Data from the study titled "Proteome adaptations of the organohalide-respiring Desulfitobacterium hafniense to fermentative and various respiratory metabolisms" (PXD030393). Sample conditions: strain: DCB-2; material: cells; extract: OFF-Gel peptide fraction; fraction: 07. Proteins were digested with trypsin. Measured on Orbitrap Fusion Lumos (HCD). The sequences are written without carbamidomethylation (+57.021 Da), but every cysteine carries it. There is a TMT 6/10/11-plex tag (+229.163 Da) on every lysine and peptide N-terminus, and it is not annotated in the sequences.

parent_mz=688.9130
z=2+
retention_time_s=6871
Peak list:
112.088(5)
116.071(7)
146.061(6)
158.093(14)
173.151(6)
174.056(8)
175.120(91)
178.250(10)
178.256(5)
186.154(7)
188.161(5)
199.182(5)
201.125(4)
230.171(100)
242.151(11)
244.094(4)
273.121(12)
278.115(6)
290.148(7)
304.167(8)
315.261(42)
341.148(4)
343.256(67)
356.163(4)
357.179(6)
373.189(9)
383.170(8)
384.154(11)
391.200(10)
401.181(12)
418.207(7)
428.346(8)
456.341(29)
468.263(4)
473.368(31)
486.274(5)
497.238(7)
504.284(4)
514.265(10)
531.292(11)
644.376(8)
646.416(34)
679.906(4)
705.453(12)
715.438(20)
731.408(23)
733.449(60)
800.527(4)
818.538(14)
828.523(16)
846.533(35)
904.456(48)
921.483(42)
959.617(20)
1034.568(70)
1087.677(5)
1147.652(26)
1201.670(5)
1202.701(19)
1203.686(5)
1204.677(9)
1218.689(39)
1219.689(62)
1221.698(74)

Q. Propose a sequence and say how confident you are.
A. LIW(kyn)SILQDR
Match confidence: high

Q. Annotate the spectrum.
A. 175.120 -> y(1); 290.148 -> y(2); 418.207 -> y(3); 531.292 -> y(4); 644.376 -> y(5); 731.408 -> y(6); 921.483 -> y(7); 1034.568 -> y(8); 343.256 -> b(1); 456.341 -> b(2); 646.416 -> b(3); 733.449 -> b(4); 846.533 -> b(5); 959.617 -> b(6); 1087.677 -> b(7); 1202.701 -> b(8); 158.093 -> y(1)-NH3; 273.121 -> y(2)-NH3; 401.181 -> y(3)-NH3; 514.265 -> y(4)-NH3; 904.456 -> y(7)-NH3; 715.438 -> b(4)-H2O; 828.523 -> b(5)-H2O; 315.261 -> a(1); 428.346 -> a(2); 705.453 -> a(4); 818.538 -> a(5); 679.906 -> parent-H2O 2+; 201.125 -> internal SI; 242.151 -> internal LQ; 244.094 -> internal QD; 278.115 -> internal W(kyn)S; 304.167 -> internal IW(kyn); 357.179 -> internal LQD; 373.189 -> internal IW(kyn)S-H2O; 391.200 -> internal IW(kyn)S; 504.284 -> internal IW(kyn)SI; 112.088 -> immonium R-NH3; 230.171 -> whole tag

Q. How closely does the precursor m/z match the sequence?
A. Since the calculated m/z is 688.9086, the error works out to +6.4 ppm.

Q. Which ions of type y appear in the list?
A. y1, y2, y3, y4, y5, y6, y7 and y8.

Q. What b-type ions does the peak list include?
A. b1, b2, b3, b4, b5, b6, b7 and b8.